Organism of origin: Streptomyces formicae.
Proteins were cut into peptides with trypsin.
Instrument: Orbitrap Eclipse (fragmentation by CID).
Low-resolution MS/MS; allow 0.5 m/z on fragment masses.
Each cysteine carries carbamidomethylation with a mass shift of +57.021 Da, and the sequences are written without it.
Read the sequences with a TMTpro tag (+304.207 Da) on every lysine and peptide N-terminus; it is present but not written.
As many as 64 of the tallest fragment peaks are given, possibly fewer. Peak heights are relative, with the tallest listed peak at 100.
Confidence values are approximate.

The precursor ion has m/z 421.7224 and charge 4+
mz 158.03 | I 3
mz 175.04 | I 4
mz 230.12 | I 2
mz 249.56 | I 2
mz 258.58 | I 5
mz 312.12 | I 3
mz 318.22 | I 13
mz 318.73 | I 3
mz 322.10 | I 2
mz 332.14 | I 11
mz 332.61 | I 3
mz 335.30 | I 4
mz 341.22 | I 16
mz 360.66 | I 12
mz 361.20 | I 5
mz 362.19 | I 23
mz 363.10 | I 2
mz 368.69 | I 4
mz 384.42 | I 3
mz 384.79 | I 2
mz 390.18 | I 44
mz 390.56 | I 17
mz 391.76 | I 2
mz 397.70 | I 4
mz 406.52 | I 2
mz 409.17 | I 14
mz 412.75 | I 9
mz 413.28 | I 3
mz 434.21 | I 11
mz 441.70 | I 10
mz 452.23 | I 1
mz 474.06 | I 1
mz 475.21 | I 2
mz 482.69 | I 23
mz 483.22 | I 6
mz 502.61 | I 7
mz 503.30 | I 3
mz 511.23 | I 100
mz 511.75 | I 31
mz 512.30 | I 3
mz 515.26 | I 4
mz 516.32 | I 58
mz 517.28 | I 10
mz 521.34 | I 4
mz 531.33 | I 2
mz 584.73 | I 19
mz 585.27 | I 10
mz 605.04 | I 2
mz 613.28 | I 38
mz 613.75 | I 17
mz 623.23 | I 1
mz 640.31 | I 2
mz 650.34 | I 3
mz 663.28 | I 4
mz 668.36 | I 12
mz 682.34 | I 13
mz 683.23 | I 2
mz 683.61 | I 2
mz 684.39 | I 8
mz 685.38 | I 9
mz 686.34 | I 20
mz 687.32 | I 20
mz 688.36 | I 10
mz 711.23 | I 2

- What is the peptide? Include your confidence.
  #1 GPGFGNNISHSHR: 99%

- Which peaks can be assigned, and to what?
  {"y1": 175.04, "b1": 362.19, "b1 M+1": 363.10, "y6 2+": 368.69, "y10 3+": 390.18, "y12 3+": 441.70, "y8 2+": 482.69, "y9 2+": 511.23, "b3": 516.32, "b3 M+1": 517.28, "y10 2+": 584.73, "y11 2+": 613.28, "b4": 663.28, "b11 2+": 687.32}

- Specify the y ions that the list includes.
  y1, y6, y8, y9, y10, y11 and y12.

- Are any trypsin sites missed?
  There are none.

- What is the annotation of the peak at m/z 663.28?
  The peak at m/z 663.28 belongs to b4, i.e. the first 4 residues (GPGF), charge 1+.